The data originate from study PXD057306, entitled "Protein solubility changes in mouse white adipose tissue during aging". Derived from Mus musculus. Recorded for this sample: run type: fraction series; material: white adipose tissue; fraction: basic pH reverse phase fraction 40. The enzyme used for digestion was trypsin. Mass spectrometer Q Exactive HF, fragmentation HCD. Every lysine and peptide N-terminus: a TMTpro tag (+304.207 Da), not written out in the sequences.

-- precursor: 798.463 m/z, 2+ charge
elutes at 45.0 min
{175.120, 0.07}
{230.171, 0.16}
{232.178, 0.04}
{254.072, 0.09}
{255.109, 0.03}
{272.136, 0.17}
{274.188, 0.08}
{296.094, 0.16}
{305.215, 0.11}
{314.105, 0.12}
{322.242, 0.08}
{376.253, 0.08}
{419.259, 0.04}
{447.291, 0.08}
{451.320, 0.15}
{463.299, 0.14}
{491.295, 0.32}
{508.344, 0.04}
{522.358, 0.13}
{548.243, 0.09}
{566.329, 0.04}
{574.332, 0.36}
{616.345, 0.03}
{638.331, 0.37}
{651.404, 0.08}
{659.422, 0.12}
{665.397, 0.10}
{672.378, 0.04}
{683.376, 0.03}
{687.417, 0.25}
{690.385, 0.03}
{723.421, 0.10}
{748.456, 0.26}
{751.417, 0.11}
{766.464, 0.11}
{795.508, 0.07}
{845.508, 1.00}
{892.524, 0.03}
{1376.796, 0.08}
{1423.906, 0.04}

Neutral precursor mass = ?
1594.911 Da, found by subtracting 1.00728 from the m/z and multiplying the difference by 2.

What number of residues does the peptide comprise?
A total of 8 residues.

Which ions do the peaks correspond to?
305.22: tag ion
451.32: y1
463.30: a1
491.30: b1
522.36: y2
574.33: b2-64
638.33: b2
651.40: y3
687.42: b3-64
723.42: a3
748.46: y4
751.42: b3
766.46: p-64^2+
845.51: y5

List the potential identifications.
WM[Oxidation]IPPEAK
Assignment confidence: confident
Close rivals: n/a

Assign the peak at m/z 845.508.
The peak at m/z 845.508 is assigned to y5, which represents the last 5 residues (PPEAK), charge 1+.

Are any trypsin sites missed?
No site was missed.